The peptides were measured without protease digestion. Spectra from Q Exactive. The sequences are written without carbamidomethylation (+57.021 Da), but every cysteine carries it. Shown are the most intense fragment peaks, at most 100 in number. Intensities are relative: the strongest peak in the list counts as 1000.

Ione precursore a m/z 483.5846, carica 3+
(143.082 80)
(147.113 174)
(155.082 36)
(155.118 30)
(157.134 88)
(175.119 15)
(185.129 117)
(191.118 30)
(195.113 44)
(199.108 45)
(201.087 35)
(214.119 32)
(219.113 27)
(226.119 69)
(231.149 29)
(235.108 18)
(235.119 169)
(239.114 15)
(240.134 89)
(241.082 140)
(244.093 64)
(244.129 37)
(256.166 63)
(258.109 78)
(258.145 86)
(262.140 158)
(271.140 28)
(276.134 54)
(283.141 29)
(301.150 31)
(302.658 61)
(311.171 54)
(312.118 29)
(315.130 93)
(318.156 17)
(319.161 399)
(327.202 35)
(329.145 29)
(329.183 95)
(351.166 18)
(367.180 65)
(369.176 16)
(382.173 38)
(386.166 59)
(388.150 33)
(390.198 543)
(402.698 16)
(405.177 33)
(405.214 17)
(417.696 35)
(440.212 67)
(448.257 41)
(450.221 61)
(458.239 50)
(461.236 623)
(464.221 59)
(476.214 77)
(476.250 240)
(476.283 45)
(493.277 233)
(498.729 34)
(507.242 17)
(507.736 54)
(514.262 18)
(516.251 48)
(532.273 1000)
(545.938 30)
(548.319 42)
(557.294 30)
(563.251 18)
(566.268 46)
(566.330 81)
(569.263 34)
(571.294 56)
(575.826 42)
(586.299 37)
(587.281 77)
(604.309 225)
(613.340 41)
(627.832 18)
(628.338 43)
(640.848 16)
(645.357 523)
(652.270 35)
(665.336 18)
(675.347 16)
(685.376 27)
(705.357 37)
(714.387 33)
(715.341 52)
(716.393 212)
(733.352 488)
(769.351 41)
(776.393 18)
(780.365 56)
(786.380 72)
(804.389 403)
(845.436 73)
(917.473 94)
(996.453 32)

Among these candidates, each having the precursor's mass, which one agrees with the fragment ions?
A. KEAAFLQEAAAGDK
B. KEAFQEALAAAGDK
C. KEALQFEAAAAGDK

B
b and y ions with a match: 9 for A, 19 for B and 10 for C.

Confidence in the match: 99%
Ions assigned: y1 (147.113); y2 (262.140); y3 (319.161); y4 (390.198); y5 (461.236); y6 (532.273); y7 (645.357); y8 (716.393); y9 (845.436); b2 (258.145); b3 (329.183); b4 (476.250); b5 (604.309); b5++ (302.658); b6 (733.352); b6++ (367.180); b7 (804.389); b7++ (402.698); b8 (917.473); y2-H2O (244.129); y3-H2O (301.150); y6-H2O (514.262); b2-H2O (240.134); b3-H2O (311.171); b4-H2O (458.239); b5-H2O (586.299); b5-NH3 (587.281); b6-H2O (715.341); b7-H2O (786.380); a4 (448.257); a6 (705.357); a7 (776.393); internal AA (143.082); internal AL-CO (157.134); internal AL (185.129); internal AF-CO (191.118); internal EA (201.087); internal AAA (214.119); internal AF (219.113); internal AGD (244.093); internal ALA (256.166); internal QE (258.109); internal AAAG (271.140); internal FQ (276.134); internal AAGD (315.130); internal ALAA (327.202); internal QEA (329.145); internal FQE (405.177); internal EAFQ (476.214)